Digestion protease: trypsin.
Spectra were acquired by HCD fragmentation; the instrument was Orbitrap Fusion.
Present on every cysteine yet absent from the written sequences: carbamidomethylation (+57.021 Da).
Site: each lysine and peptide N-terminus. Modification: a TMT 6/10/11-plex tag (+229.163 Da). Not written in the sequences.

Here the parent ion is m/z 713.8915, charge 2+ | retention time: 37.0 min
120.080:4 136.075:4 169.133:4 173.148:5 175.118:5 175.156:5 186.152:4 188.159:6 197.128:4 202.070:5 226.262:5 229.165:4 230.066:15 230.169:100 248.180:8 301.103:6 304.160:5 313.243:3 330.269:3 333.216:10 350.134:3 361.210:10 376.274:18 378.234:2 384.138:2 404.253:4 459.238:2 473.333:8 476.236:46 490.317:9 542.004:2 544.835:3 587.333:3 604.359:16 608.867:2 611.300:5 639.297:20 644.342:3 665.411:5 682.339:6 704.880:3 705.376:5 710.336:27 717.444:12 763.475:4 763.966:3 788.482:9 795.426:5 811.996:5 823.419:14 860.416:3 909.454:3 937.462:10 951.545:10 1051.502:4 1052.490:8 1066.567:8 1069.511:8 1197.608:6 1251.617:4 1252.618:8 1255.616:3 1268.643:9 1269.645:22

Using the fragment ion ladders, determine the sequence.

For the precursor at m/z 713.8915 in charge state 2+, the neutral mass is 1425.768 Da.

y series read C-terminus first; origin at water plus a proton (19.018):
y1 376.274: +357.256 = K(+229.16)
y2 490.317: +114.043 = N
y3 604.359: +114.042 = N
y4 717.444: +113.085 = L/I
y5 788.482: +71.038 = A
y6 951.545: +163.063 = Y
y7 1066.567: +115.022 = D
From the final y ion to the whole peptide (MH+): 360.21 = M with the terminal +229.16

b ladder, starting at 1.007 for a proton, read from the N-terminus:
b1 361.210: +360.203 = M with the terminal +229.16
b2 476.236: +115.026 = D
b3 639.297: +163.061 = Y
b4 710.336: +71.039 = A
b5 823.419: +113.083 = L/I
b6 937.462: +114.043 = N
b7 1051.502: +114.040 = N
Remaining mass between the last b ion and MH+ - H2O: 357.26 = K(+229.16)

The match is MDYALNNK (calculated mass 1425.769 Da). Telling L from I takes more than these masses.

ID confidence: 99%
Peak annotations: tag ion at 230.169; b2 at 476.236; b4 at 710.336; b3 at 639.297; y1 at 376.274; y3 at 604.359; b5 at 823.419; y4 at 717.444; y6 at 951.545; b1 at 361.210; a1 at 333.216; b6 at 937.462; y2 at 490.317; y5 at 788.482; y7 at 1066.567; a4 at 682.339; a3 at 611.300; precursor-NH3++ at 705.376; a5 at 795.426; b7 at 1051.502; Imm-Y at 136.075; y3-NH3 at 587.333; precursor-H2O++ at 704.880; int(DYA) at 350.134